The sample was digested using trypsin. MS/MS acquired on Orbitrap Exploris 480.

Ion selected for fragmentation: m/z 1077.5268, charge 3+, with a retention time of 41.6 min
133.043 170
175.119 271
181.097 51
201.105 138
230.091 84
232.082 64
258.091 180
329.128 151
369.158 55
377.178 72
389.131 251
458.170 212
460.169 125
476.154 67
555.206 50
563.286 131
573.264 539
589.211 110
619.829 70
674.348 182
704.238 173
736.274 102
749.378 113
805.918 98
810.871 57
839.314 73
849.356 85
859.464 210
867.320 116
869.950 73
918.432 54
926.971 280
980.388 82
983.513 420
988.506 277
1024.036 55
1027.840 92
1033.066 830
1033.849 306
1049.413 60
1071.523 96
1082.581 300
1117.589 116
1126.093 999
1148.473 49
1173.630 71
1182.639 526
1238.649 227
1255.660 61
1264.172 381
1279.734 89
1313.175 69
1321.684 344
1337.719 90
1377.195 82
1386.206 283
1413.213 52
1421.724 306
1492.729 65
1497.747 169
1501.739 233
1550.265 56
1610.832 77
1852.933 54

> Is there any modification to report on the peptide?
Yes, it has carbamidomethylation on C3, carbamidomethylation on C16 and carbamidomethylation on K21.

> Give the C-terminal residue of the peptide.
R (arginine).

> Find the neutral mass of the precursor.
Mass (neutral) 3229.559 Da, computed as (m/z − 1.00728) × 3.

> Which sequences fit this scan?
MPC(cam)AEDYLSVVLNQLC(cam)VLHEK(cam)TPVSDR
Confidence: 0.90

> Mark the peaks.
1126.093 -> y19^2+, 1182.639 -> y20^2+, 983.513 -> y16^2+, 1264.172 -> y21^2+, 1321.684 -> y22^2+, 1033.849 -> y26^3+, 1421.724 -> y24^2+, 1082.581 -> y18^2+, 1386.206 -> y23^2+, 926.971 -> y15^2+, 988.506 -> y8, 175.119 -> y1, 389.131 -> b3, 1501.739 -> y25^2+, 1238.649 -> y10, 458.170 -> internal PC(cam)AE, 859.464 -> y7, 674.348 -> y6, 258.091 -> internal PC(cam), 704.238 -> b6, 133.043 -> immonium C(cam), 1497.747 -> y12, 329.128 -> internal PC(cam)A, 201.105 -> a2, 563.286 -> y9^2+, 460.169 -> b4, 1117.589 -> y19-NH3^2+, 749.378 -> y12^2+, 589.211 -> b5, 805.918 -> y13^2+, 1071.523 -> precursor-H2O^3+, 1337.719 -> y11, 980.388 -> b8, 1377.195 -> y23-H2O^2+, 1610.832 -> y13, 869.950 -> y14^2+, 377.178 -> y3, 1173.630 -> y20-H2O^2+, 619.829 -> y10^2+, 1313.175 -> y22-NH3^2+, 1492.729 -> y25-H2O^2+, 1255.660 -> y21-NH3^2+, 1049.413 -> b9-H2O, 1550.265 -> y26^2+, 1024.036 -> y17-H2O^2+, 1852.933 -> y15, 1413.213 -> y24-NH3^2+, 1148.473 -> b10-H2O